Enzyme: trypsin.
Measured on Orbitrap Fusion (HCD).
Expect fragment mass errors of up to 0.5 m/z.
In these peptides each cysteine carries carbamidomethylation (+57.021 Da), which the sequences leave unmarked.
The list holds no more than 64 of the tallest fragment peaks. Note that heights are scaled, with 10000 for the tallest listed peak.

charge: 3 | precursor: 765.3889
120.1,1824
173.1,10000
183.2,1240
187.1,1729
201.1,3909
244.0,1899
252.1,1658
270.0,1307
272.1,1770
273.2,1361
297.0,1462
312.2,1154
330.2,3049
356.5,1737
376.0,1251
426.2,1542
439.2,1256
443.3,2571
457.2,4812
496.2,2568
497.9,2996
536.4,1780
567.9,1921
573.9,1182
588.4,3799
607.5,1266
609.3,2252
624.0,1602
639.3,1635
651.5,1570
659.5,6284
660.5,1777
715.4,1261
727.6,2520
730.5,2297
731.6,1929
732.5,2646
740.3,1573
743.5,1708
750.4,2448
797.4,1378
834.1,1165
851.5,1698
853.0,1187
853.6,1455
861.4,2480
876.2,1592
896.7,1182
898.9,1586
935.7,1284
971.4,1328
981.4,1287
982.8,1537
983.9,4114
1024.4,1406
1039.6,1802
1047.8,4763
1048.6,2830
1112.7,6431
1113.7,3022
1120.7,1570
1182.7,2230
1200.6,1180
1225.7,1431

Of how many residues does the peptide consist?
The peptide has 21 residues.

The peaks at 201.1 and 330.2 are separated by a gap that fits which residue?
With a residue mass of 129.0, glutamate (E) matches the gap of 129.1.

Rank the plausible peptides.
TVELMLMNHLPGDLAAMGQPR
Match probability: 99%

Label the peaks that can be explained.
272.1 y2, 457.2 y4, 588.4 y5, 659.5 y6, 730.5 y7, 1112.7 y11, 1225.7 y12, 1047.8 y19(2+), 201.1 b2, 330.2 b3, 443.3 b4, 1182.7 b10, 183.2 b2-H2O, 312.2 b3-H2O, 173.1 a2, 660.5 y6 iso1, 1113.7 y11 iso1

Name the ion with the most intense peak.
The peak at m/z 173.1 comes from a2, that is, the first 2 residues (TV), charge 1+, minus CO.